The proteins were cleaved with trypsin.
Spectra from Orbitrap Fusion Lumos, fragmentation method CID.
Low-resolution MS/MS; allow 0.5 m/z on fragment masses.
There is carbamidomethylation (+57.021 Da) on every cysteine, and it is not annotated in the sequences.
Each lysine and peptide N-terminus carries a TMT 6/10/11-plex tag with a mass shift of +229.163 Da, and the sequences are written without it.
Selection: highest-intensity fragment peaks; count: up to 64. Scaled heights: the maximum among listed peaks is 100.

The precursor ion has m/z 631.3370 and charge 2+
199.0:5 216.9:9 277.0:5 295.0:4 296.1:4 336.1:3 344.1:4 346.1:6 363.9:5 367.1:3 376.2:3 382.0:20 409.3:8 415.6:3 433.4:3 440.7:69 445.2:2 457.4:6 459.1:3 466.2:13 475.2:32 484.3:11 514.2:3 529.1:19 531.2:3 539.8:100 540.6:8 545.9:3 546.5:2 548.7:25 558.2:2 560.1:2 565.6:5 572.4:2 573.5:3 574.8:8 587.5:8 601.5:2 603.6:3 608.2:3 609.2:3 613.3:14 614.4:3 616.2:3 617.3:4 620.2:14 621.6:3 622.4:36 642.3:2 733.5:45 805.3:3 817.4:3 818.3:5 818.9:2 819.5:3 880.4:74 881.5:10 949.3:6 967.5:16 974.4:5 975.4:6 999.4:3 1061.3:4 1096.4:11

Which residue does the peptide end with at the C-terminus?
Phenylalanine, F.

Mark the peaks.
{"y2+": 295.0, "y3+": 382.0, "y4+": 529.1, "y5+": 642.3, "y6+": 805.3, "b1+": 344.1, "b3+": 620.2, "b4+": 733.5, "b5+": 880.4, "b6+": 967.5, "b7+": 1096.4, "y2-H2O+": 277.0, "b6-H2O+": 949.3, "precursor-H2O++": 622.4, "b5+ M+1": 881.5}

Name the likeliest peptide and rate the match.
NIYLFSEF (0.99)

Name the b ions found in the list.
b1, b3, b4, b5, b6 and b7.

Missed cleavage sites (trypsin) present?
Count: 0.

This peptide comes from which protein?
Sucrase-isomaltase, intestinal (Mgam, A0A571BF69), residues 842 to 849.

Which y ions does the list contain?
y2, y3, y4, y5 and y6.